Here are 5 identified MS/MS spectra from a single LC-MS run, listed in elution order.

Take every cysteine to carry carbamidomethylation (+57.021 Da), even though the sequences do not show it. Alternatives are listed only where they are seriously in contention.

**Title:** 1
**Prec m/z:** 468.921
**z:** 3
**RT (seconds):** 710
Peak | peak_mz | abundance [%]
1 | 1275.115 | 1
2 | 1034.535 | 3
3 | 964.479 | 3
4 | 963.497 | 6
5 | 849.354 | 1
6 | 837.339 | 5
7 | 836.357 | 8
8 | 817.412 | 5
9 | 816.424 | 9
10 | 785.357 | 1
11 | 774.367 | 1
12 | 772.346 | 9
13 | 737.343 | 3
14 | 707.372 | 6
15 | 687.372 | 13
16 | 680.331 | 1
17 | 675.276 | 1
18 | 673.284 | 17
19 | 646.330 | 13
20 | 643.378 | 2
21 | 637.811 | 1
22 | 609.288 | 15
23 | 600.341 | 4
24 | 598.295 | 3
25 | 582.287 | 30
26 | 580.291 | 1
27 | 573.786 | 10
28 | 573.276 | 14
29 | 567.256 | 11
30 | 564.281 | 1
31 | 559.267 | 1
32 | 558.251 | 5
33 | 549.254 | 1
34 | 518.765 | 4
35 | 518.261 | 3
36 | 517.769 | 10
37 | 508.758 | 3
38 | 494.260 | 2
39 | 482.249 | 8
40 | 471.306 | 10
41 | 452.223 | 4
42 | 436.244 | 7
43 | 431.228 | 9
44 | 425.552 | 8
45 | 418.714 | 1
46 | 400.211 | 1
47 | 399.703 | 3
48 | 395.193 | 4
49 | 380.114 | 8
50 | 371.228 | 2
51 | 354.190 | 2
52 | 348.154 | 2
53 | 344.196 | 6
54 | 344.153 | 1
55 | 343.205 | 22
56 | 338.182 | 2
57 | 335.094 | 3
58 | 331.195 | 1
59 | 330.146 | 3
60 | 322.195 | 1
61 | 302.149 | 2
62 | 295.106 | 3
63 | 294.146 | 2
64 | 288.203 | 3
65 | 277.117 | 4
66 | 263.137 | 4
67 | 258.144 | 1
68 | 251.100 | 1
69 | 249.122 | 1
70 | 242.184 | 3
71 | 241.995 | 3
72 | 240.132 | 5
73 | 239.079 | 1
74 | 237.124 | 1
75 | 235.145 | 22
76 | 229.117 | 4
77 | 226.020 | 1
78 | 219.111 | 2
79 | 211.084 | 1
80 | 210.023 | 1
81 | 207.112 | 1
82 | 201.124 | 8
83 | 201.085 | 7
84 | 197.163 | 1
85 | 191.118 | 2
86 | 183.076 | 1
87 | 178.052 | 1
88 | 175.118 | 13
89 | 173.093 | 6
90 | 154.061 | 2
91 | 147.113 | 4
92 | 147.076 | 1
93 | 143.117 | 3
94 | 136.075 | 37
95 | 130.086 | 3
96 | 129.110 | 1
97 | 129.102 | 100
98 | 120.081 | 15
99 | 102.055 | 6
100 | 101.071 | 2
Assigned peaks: 582.287 [y10²⁺] | 343.205 [y3] | 120.081 [F immonium] | 573.276 [y10-H2O²⁺] | 646.330 [y11²⁺] | 175.118 [y1] | 687.372 [y6] | 517.769 [y9²⁺] | 471.306 [y4] | 573.786 [y10-NH3²⁺] | 816.424 [y7] | 431.228 [y11³⁺] | 482.249 [y8²⁺] | 102.055 [E immonium] | 344.196 [y6²⁺] | 963.497 [y8] | 600.341 [y5] | 1034.535 [y9] | 330.146 [internal EAF-H2O] | 242.184 [b2] | 399.703 [y7-H2O²⁺] | 508.758 [y9-H2O²⁺] | 371.228 [b3] | 348.154 [internal EAF] | 637.811 [y11-NH3²⁺]
Best candidate: LKEAFESEKPAR
Assignment confidence: secure, 99%
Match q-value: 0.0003
Species: Bacillus subtilis
Residues whose order the peaks leave open: P10-A11

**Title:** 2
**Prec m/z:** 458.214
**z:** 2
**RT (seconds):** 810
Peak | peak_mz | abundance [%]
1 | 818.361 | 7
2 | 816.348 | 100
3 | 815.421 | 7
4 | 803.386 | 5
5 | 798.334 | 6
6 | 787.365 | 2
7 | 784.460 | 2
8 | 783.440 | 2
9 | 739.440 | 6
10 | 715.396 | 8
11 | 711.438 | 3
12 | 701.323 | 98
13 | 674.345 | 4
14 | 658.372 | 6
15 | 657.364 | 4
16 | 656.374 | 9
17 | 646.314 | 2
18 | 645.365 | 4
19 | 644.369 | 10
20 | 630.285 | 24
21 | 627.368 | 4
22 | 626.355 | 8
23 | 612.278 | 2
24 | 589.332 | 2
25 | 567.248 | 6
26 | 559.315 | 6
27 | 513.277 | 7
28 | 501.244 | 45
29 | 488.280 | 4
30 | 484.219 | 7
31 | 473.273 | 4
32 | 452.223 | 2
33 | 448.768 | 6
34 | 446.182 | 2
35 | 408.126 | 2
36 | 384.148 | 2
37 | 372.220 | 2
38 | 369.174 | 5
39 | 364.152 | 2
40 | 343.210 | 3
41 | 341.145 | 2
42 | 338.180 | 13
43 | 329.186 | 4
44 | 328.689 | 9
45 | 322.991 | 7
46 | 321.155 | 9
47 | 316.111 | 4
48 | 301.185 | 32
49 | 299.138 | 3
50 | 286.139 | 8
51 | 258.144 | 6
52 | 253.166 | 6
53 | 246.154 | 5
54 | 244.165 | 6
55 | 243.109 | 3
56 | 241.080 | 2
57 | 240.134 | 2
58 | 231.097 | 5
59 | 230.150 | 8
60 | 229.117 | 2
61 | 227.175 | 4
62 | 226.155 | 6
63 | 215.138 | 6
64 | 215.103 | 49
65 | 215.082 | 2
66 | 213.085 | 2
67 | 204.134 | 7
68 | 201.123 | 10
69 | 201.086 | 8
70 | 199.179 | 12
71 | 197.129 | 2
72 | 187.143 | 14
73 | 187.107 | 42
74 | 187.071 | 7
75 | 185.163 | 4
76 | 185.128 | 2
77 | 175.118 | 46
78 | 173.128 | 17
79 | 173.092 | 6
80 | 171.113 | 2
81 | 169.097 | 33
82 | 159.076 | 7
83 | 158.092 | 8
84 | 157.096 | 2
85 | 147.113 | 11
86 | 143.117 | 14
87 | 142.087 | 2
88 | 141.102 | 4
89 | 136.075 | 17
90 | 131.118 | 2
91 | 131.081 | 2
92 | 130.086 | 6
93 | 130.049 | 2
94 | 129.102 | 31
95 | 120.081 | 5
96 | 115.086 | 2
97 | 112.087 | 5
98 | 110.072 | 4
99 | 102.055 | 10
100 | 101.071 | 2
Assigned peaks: 816.348 [y6] | 701.323 [y5] | 215.103 [b2] | 175.118 [y1] | 501.244 [y3] | 187.107 [a2] | 630.285 [y4] | 136.075 [Y immonium] | 338.180 [y2] | 102.055 [E immonium] | 321.155 [y2-NH3] | 201.086 [internal AE] | 158.092 [y1-NH3] | 286.139 [b3] | 484.219 [y3-NH3] | 187.071 [internal DA] | 159.076 [internal DA-CO] | 258.144 [a3] | 798.334 [y6-H2O] | 173.092 [internal AE-CO] | 112.087 [R-NH3 immonium] | 316.111 [internal DAE] | 612.278 [y4-H2O]
Best candidate: VDAEYYR
Assignment confidence: secure, 99%
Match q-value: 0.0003
Species: Bacillus subtilis
Residues whose order the peaks leave open: none

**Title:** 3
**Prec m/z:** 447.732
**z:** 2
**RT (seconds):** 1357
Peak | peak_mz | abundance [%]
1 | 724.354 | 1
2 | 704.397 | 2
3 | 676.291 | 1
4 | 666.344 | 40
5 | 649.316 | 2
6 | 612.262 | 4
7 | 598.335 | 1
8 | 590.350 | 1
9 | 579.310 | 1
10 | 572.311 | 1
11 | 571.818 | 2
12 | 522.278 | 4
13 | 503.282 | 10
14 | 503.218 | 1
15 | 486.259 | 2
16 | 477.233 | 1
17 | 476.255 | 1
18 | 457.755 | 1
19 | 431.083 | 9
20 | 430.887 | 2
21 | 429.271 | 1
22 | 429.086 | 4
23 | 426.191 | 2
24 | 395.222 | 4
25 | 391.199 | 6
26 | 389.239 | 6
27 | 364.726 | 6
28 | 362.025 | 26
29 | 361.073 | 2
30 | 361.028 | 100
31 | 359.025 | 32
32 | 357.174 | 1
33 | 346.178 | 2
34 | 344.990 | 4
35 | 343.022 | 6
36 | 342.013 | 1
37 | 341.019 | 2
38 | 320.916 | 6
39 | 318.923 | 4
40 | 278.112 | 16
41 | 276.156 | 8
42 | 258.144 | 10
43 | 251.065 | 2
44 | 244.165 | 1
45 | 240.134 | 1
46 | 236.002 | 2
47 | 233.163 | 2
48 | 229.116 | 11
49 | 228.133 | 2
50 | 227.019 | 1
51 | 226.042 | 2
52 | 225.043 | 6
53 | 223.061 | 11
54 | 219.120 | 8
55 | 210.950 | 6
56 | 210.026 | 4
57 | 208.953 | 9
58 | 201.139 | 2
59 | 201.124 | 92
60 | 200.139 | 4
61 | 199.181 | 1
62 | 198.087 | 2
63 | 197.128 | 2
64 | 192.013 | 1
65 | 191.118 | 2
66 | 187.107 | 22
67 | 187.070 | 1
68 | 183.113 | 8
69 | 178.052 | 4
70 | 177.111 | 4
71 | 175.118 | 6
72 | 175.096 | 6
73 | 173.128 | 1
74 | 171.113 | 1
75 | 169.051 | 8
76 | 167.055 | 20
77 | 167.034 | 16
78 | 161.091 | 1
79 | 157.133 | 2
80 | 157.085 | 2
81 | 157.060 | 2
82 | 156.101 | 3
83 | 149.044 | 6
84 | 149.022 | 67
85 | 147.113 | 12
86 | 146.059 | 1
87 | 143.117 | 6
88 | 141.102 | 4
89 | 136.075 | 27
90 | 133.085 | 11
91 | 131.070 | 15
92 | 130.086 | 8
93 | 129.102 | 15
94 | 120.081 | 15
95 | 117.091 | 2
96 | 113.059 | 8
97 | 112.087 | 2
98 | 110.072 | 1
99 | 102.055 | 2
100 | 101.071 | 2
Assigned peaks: 201.124 [a2] | 666.344 [y5] | 136.075 [Y immonium] | 129.102 [y1-H2O] | 147.113 [y1] | 229.116 [b2] | 503.282 [y4] | 258.144 [y2-H2O] | 130.086 [y1-NH3] | 276.156 [y2] | 391.199 [internal LYN] | 389.239 [y3] | 649.316 [y5-NH3] | 486.259 [y4-NH3] | 102.055 [E immonium] | 357.174 [internal NIE]
Best candidate: DLYNIEK
Assignment confidence: probable, 95%
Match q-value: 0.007
Species: Bacillus subtilis
Residues whose order the peaks leave open: D1-L2

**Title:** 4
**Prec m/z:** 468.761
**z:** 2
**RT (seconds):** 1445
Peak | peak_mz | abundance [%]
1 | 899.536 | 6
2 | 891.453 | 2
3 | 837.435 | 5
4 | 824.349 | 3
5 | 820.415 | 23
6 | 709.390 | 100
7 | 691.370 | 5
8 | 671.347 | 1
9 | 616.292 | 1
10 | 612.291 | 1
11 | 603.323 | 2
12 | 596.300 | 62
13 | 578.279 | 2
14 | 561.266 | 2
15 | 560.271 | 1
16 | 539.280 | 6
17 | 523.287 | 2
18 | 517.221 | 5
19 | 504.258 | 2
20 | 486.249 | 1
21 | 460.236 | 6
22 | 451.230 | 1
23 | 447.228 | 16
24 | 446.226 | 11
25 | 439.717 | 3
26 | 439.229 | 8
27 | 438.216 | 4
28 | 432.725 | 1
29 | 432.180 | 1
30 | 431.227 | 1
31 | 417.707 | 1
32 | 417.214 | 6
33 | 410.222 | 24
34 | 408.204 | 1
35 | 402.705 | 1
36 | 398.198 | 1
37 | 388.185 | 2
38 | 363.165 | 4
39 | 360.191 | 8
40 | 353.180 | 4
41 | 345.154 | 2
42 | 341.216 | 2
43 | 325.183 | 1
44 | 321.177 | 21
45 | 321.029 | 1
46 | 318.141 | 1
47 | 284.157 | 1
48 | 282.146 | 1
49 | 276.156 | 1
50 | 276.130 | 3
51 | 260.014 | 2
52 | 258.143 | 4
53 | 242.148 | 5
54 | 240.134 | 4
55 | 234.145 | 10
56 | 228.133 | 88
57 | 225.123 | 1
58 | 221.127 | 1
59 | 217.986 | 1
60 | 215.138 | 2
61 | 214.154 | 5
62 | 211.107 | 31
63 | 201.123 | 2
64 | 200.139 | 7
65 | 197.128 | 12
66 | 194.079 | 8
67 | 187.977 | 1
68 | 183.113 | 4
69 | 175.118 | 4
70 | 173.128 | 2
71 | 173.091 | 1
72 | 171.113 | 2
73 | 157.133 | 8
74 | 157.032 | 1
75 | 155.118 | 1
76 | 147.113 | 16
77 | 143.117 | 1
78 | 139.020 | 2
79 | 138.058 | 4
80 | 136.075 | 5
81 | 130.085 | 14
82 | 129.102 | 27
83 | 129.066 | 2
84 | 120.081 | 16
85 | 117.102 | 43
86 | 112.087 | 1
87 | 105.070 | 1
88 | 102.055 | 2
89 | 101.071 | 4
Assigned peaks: 709.390 [y7] | 228.133 [b2] | 596.300 [y6] | 211.107 [b2-NH3] | 129.102 [y1-H2O] | 410.222 [y8-H2O²⁺] | 820.415 [y8-NH3] | 321.177 [y3] | 147.113 [y1] | 120.081 [F immonium] | 130.085 [y1-NH3] | 234.145 [y2] | 200.139 [a2] | 539.280 [y5] | 837.435 [y8] | 691.370 [y7-H2O] | 214.154 [internal QI-CO] | 242.148 [internal QI] | 363.165 [internal GAFS] | 101.071 [Q immonium] | 341.216 [b3] | 171.113 [internal IG] | 129.066 [internal GA] | 143.117 [internal IG-CO]
Best candidate: VQIGAFSSK
Assignment confidence: secure, 99%
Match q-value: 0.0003
Species: Bacillus subtilis
Residues whose order the peaks leave open: A5-F6

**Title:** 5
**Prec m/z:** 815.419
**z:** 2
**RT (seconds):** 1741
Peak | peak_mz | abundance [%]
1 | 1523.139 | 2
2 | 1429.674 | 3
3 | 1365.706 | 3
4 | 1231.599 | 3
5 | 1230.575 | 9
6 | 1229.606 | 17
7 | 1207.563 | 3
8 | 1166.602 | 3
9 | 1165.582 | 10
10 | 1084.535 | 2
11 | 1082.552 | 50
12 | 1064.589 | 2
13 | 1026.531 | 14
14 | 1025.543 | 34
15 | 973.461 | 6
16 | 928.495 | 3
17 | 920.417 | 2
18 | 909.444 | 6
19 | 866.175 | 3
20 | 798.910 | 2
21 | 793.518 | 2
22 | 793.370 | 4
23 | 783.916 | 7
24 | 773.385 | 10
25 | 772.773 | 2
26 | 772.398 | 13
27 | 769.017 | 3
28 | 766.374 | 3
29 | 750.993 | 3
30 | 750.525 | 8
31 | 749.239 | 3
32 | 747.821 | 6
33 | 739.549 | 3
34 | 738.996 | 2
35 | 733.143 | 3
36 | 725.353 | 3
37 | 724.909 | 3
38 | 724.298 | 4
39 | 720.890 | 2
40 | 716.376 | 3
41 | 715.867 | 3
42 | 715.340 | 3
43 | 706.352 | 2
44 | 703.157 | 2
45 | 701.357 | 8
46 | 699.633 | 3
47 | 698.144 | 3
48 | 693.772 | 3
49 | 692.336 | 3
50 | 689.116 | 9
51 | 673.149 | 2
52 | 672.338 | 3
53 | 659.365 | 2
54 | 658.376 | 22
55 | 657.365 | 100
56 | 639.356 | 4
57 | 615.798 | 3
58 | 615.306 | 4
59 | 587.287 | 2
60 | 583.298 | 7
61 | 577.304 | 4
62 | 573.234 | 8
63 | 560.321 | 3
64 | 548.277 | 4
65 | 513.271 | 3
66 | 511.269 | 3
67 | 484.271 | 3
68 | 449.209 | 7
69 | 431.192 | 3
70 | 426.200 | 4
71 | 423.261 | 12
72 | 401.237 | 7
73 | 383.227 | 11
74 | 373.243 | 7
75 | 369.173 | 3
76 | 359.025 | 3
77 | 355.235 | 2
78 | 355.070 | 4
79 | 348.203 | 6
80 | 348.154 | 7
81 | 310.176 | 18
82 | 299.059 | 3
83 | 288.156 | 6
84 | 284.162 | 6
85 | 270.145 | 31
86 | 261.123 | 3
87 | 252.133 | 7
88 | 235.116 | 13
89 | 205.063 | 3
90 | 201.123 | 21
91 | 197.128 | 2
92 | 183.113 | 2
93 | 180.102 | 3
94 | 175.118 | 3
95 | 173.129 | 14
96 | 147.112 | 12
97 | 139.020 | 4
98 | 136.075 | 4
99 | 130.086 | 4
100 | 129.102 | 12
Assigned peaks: 657.365 [y5] | 1082.552 [y10] | 1025.543 [y9] | 270.145 [b3-H2O] | 201.123 [b2] | 310.176 [y2] | 1229.606 [y11] | 173.129 [a2] | 235.116 [internal PH] | 772.398 [y6] | 129.102 [y1-H2O] | 147.112 [y1] | 423.261 [y3] | 383.227 [b4-H2O] | 373.243 [a4] | 401.237 [b4] | 449.209 [internal TSLM(+15.99)] | 973.461 [b10] | 288.156 [b3] | 348.203 [internal PHL] | 130.086 [y1-NH3] | 136.075 [Y immonium] | 615.306 [y11²⁺] | 548.277 [b5] | 205.063 [internal M(+15.99)G] | 511.269 [internal PHLY] | 513.271 [y9²⁺] | 560.321 [y4] | 1365.706 [y13-CH4SO] | 1207.563 [b12] | 928.495 [y8] | 706.352 [y13-H2O²⁺] | 587.287 [b6-H2O] | 183.113 [b2-H2O]
Best candidate: VTSLM(+15.99)GPGVDPHLYK
Assignment confidence: secure, 99%
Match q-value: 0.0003
Species: Bacillus subtilis
Residues whose order the peaks leave open: V1-T2, G8-V9

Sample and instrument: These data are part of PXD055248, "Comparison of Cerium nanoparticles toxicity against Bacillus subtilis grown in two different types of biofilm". Material from Bacillus subtilis was analysed. The study compares the proteome of Bacillus subtilis grown in two biofilm modes, pellicle biofilm and swarming, and the bacterial response to cerium oxide and SiO2 nanoparticles at high and low concentrations in each mode. Shotgun proteomics was used to find differences linked to growth mode, such as sporulation, and to nanoparticle exposure, such as iron homeostasis. The digesting enzyme was trypsin. Recorded on Q Exactive.